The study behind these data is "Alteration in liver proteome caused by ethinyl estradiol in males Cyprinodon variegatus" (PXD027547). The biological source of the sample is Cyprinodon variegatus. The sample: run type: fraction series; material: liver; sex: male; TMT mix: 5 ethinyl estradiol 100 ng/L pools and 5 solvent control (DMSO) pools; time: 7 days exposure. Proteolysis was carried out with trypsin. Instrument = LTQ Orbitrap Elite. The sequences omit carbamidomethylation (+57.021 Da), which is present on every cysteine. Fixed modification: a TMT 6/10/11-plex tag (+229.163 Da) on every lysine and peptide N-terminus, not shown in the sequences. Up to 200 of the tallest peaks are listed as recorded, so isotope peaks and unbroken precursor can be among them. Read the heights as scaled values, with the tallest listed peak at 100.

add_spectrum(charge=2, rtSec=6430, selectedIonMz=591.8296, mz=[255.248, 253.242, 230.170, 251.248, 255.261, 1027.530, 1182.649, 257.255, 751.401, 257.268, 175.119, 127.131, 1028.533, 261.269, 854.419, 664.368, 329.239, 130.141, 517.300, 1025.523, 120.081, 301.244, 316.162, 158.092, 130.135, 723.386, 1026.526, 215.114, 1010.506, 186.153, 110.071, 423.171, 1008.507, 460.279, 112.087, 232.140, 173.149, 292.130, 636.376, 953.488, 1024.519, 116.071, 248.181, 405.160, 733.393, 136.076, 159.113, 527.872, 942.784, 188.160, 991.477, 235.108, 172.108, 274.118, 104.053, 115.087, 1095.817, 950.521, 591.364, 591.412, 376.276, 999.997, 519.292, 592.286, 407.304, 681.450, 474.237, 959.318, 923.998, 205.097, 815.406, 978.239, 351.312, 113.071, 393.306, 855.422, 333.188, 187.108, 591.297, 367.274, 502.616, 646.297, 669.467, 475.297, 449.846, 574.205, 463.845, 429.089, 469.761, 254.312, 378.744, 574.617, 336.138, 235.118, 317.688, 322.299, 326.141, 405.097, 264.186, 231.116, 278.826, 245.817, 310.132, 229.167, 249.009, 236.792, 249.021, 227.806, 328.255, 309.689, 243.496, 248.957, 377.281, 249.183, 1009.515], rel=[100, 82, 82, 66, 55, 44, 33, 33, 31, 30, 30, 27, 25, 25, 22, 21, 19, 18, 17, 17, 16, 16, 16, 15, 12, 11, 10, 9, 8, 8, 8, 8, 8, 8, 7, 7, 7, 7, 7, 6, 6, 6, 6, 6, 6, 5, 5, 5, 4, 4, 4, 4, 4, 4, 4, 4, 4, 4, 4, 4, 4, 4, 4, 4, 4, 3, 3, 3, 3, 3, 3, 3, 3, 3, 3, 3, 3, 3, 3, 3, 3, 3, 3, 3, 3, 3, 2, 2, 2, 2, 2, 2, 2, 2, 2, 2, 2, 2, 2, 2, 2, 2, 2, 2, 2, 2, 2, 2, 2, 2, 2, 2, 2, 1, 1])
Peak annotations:
m/z 175.119: y1
m/z 232.140: y2
m/z 333.188: y3
m/z 519.292: y5
m/z 854.419: y8
m/z 329.239: b1
m/z 460.279: b2
m/z 517.300: b3
m/z 664.368: b4
m/z 751.401: b5
m/z 158.092: y1-NH3
m/z 215.114: y2-NH3
m/z 316.162: y3-NH3
m/z 733.393: b5-H2O
m/z 301.244: a1
m/z 636.376: a4
m/z 1182.649: parent
m/z 274.118: internal GFS-H2O
m/z 292.130: internal GFS
m/z 336.138: internal MGF
m/z 423.171: internal MGFS
m/z 104.053: imm(M)
m/z 112.087: imm(R-NH3)
m/z 120.081: imm(F)
m/z 230.170: tag ion
m/z 127.131: tag reporter
m/z 130.135: tag reporter
m/z 130.141: tag reporter
m/z 855.422: y8 iso1
Best hit: VMGFSVTGR
Posterior probability: 0.99
Formula: C49[13C]4H88N13[15N]O14S
Calculated monoisotopic mass: 1181.6430 Da
Precursor error: +1.4 ppm
Matched intensity: 38%
Measured neutral mass: 1181.645 Da
Order not fixed by the main ion series: none